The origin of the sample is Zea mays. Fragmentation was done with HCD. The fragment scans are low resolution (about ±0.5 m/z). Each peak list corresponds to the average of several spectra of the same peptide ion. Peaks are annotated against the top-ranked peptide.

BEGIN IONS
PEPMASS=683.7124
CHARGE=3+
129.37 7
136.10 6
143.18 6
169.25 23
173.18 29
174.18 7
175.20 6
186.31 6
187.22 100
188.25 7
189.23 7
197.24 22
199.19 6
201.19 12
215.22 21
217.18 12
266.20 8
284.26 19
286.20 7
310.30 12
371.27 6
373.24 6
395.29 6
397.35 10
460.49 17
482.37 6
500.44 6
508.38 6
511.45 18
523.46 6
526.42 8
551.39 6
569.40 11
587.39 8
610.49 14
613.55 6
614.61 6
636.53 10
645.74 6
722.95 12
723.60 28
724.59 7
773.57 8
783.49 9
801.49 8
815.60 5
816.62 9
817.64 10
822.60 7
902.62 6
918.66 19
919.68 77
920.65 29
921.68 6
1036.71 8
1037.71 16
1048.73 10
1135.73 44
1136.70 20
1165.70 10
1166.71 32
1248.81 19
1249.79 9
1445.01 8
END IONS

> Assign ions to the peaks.
| m/z | ion |
|---|---|
| 284.26 | y2+ |
| 397.35 | y3+ |
| 199.19 | y3++ |
| 511.45 | y4+ |
| 610.49 | y5+ |
| 723.60 | y6+ |
| 822.60 | y7+ |
| 919.68 | y8+ |
| 460.49 | y8++ |
| 1048.73 | y9+ |
| 1135.73 | y10+ |
| 1248.81 | y11+ |
| 1445.01 | y13+ |
| 722.95 | y13++ |
| 482.37 | y13+++ |
| 215.22 | b2+ |
| 801.49 | b8+ |
| 266.20 | y2-H2O+ |
| 902.62 | y8-NH3+ |
| 197.24 | b2-H2O+ |
| 500.44 | b5-H2O+ |
| 587.39 | b6-H2O+ |
| 783.49 | b8-H2O+ |
| 187.22 | a2+ |
| 773.57 | a8+ |
| 724.59 | y6+ isotope |
| 920.65 | y8+ isotope |
| 1136.70 | y10+ isotope |
| 1249.79 | y11+ isotope |

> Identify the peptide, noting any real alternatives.
  TLSESSPVISEPVLVNIHK	0.99